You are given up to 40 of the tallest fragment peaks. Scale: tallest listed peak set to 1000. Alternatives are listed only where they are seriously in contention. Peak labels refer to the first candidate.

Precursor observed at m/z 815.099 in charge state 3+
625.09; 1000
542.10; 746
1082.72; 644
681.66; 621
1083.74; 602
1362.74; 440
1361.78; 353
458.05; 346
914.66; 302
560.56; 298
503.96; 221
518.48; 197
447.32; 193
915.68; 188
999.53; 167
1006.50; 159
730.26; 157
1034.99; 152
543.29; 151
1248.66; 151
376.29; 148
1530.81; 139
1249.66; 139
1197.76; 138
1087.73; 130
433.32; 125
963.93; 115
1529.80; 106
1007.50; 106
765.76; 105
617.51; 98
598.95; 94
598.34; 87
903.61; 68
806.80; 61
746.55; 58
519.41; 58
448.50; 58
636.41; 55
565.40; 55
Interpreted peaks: 376.29 y_1; 447.32 y_2; 518.48 y_3; 617.51 y_4; 746.55 y_5; 914.66 y_7; 458.05 y_7^2+; 1082.72 y_9; 542.10 y_9^2+; 598.34 y_10^2+; 1006.50 b_6; 503.96 b_6^2+; 560.56 b_7^2+; 1248.66 b_8; 625.09 b_8^2+; 1361.78 b_9; 681.66 b_9^2+; 1529.80 b_11; 765.76 b_11^2+; 963.93 b_15^2+; 730.26 b_10^2+ or b_4; 448.50 y_2 13C; 519.41 y_3 13C; 915.68 y_7 13C; 1007.50 b_6 13C; 1249.66 b_8 13C
Match: [+229.1629]-QQDEEM[+15.9949]LELPAPAEVAAK[+229.1629] (almost certain, 99%)
Formula: C100[13C]8H177N23[15N]2O36S; Calculated monoisotopic mass: 2442.2718 Da; Bonds covered: 10 of 17; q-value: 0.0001; From protein: DNA mismatch repair protein Mlh1 (MLH1, P40692); Residues: 426-443; Taxon: Homo sapiens

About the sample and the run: The specimen is from Homo sapiens. The sample: run type: fraction series; strain: Jurkat; material: cells; health: T-cell acute lymphoblastic leukemia cell line; time: 4 hours; tmt channels: vehicle (DMSO) x3, ALV1 1 µM, ALV2 1 µM; fraction: 12. Digestion of the proteins employed trypsin. Tandem mass spectra were obtained on Orbitrap Fusion Lumos by means of CID fragmentation. Fragment masses are of low resolution, good to about 0.5 m/z.